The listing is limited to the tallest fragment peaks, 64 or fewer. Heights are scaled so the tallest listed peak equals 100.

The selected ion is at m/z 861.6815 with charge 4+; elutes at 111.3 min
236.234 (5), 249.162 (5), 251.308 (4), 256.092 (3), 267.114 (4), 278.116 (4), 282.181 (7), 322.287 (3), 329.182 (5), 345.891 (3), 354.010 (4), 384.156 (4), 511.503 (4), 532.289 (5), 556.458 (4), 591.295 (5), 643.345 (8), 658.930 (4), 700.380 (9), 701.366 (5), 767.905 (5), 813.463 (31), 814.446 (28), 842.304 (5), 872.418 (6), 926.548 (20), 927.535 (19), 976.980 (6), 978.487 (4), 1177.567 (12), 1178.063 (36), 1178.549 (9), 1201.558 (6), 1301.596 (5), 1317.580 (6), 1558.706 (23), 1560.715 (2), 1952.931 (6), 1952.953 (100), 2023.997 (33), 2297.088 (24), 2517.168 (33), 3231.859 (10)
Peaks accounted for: internal YGG = 278.116 | internal PAI = 282.181 | y3-NH3 = 329.182 | b5 = 532.289 | y5 = 591.295 | b7 = 700.380 | b14-H2O++ = 701.366 | b8 = 813.463 | b9 = 926.548 | y17++ = 976.980 | y22++ = 1177.567 | y22++ iso1 = 1178.063 | y10 = 1201.558 | y13 = 1558.706 | y17 = 1952.953 | y18 = 2023.997 | y21 = 2297.088 | y23 = 2517.168
Proposed sequence: AANKFPAIIYGGSEAPIAIELDHDQVMNMQAK as its M+1 isotope (confidence 0.45)
Precursor neutral mass: 3442.697 Da (M+1 peak)

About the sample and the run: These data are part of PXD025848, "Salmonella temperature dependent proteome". Species: Salmonella enterica subsp. enterica serovar Typhimurium str. 14028S. The study examines how Salmonella Typhimurium adapts its proteome to growth outside the host, combining nutrient-rich (LB) or minimal (PCN) medium with growth temperatures from 8 °C to 37 °C. Whole-cell lysates of wild-type cultures at late-log phase were analysed by label-free quantification, with three biological replicates per condition. Each lower temperature was compared with 37 °C in the same medium. Late-log cells lysed in 9.3 M urea; DTT reduction, iodoacetamide alkylation, LysC/trypsin digestion; nano-LC on PepMap C18 (50 cm, 180 min gradient) with Q Exactive Plus, data-dependent MS/MS, label-free quantification. Conditions of this sample: strain: 14028s (NCTC 12023); genotype: wild type; material: whole cell lysate; treatment: growth temperature 20 °C; medium: LB medium. Proteins were cut into peptides with trypsin.